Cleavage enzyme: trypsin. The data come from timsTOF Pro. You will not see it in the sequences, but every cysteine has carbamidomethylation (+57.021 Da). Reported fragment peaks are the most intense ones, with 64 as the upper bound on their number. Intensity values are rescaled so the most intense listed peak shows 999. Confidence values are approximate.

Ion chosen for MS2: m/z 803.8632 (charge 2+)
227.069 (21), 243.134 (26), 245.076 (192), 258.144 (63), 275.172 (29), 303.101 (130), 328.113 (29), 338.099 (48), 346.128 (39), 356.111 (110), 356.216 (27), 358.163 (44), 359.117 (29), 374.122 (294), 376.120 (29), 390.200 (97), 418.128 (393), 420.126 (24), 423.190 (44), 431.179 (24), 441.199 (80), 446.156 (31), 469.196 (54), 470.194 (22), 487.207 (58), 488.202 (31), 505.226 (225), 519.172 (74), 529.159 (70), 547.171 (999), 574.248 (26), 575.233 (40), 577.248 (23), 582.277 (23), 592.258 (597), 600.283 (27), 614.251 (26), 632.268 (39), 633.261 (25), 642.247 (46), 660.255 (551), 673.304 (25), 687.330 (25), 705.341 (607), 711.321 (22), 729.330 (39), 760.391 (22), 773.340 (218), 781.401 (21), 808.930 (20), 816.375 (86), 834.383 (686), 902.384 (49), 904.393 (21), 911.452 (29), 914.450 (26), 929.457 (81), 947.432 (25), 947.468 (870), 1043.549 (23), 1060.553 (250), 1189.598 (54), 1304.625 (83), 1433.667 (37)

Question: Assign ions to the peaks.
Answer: {"internal EI": 243.134, "internal ED": 245.076, "y2-NH3": 258.144, "y2": 275.172, "b2": 303.101, "internal EDE-H2O": 356.111, "internal EIL": 356.216, "internal DEI": 358.163, "internal EDE": 374.122, "y3": 390.200, "b3": 418.128, "internal LSDD": 431.179, "internal SDDQ": 446.156, "internal EDEI": 487.207, "y4-NH3": 488.202, "y4": 505.226, "a4": 519.172, "b4-H2O": 529.159, "b4": 547.171, "y5-H2O": 574.248, "y5-NH3": 575.233, "y5": 592.258, "b5-H2O": 642.247, "b5": 660.255, "y6-H2O": 687.330, "y6": 705.341, "b6": 773.340, "y7-H2O": 816.375, "y7": 834.383, "b7": 902.384, "y8-H2O": 929.457, "y8": 947.468, "y9": 1060.553, "y10": 1189.598, "y11": 1304.625, "y12": 1433.667}

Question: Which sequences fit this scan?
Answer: [+42.0106]-MEDEILELSDDQK [99%]

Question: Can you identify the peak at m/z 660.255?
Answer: That peak, m/z 660.255, is b5: the first 5 residues (MEDEI), charge 1+.